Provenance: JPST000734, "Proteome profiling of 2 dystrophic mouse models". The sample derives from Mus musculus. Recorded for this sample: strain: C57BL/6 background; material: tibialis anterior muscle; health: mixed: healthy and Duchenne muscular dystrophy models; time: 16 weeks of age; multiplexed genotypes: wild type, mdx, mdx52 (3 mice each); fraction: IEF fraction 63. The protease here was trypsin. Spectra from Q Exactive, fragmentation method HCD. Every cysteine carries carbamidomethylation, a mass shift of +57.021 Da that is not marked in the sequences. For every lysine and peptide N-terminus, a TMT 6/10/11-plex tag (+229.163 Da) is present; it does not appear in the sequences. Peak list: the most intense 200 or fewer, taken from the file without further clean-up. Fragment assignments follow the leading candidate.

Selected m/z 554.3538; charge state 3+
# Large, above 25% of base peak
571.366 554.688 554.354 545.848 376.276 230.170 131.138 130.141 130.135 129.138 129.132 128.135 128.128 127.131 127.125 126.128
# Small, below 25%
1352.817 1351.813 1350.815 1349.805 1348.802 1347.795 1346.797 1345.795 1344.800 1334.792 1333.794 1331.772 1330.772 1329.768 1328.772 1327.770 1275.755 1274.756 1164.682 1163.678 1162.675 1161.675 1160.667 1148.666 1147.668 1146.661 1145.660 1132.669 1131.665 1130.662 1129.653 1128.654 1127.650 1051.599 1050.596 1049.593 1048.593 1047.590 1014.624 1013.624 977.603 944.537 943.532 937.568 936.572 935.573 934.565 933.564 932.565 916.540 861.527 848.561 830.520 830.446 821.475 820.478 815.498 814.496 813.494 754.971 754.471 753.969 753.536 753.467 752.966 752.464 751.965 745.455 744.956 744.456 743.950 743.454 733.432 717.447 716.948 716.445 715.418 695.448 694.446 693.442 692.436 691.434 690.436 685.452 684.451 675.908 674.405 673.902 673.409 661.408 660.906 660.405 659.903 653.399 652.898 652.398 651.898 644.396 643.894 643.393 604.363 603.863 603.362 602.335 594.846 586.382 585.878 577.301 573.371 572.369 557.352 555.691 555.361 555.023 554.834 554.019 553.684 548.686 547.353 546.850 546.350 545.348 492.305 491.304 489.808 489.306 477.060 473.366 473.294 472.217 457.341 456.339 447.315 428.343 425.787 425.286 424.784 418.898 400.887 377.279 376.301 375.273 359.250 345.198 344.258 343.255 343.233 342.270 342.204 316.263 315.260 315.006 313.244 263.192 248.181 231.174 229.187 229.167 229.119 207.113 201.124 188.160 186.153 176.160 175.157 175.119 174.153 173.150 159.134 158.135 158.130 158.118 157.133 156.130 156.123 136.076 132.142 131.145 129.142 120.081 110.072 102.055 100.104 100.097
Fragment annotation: 376.276 y1 +K, 491.304 y2 +D, 848.561 y3 +K, 424.784 y3^2, 977.603 y4 +E, 489.306 y4^2, 545.848 y5^2 +L, 603.362 y6^2 +D, 659.903 y7^2 +L, 343.255 b1 +I, 456.339 b2 +L, 571.366 b3 +D, 684.451 b4 +L, 813.494 b5 +E, 585.878 b6^2 +K, 643.393 b7^2 +D, 359.250 y1-NH3, 473.294 y2-H2O, 594.846 y6-NH3^2, 315.260 a1, 428.343 a2, 554.354 prec^3, 201.124 internal LD-CO, 229.119 internal LD, 342.204 internal LDL, 602.335 internal EKD, 715.418 internal DLEK, 102.055 immonium E, 230.170 intact tag, 126.128 tag reporter, 127.125 tag reporter, 127.131 tag reporter, 128.128 tag reporter, 128.135 tag reporter, 129.132 tag reporter, 129.138 tag reporter, 129.142 tag reporter, 130.135 tag reporter, 130.141 tag reporter, 131.138 tag reporter, 131.145 tag reporter, 132.142 tag reporter isotope, 231.174 intact tag isotope, 316.263 a1 isotope, 344.258 b1 isotope, 377.279 y1 isotope, 425.286 y3^2 isotope, 425.787 y3^2 2nd isotope, 457.341 b2 isotope, 489.808 y4^2 isotope, 492.305 y2 isotope, 546.350 y5^2 isotope, 546.850 y5^2 2nd isotope, 547.353 y5^2 3rd isotope, 554.688 prec^3 isotope, 555.023 prec^3 2nd isotope, 555.361 prec^3 3rd isotope, 572.369 b3 isotope, 573.371 b3 2nd isotope, 586.382 b6^2 isotope, 603.863 y6^2 isotope, 604.363 y6^2 2nd isotope, 643.894 b7^2 isotope, 644.396 b7^2 2nd isotope, 660.405 y7^2 isotope, 660.906 y7^2 2nd isotope, 661.408 y7^2 3rd isotope, 685.452 b4 isotope, 814.496 b5 isotope, 815.498 b5 2nd isotope
Ranking:
  ILDLEKDK, 0.99
Modified residues: only the fixed ones
Elemental formula: C67[13C]12H136N13[15N]3O21
Calculated mass: 1660.0380 Da
Mass error: +1.0 ppm
Backbone bonds with an ion: 7 of 7
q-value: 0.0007
Protein: Golgb1 protein (Golgb1, B2RWW2)
Location: 1160-1167
Taxon: Mus musculus
Measured neutral mass: 1660.040 Da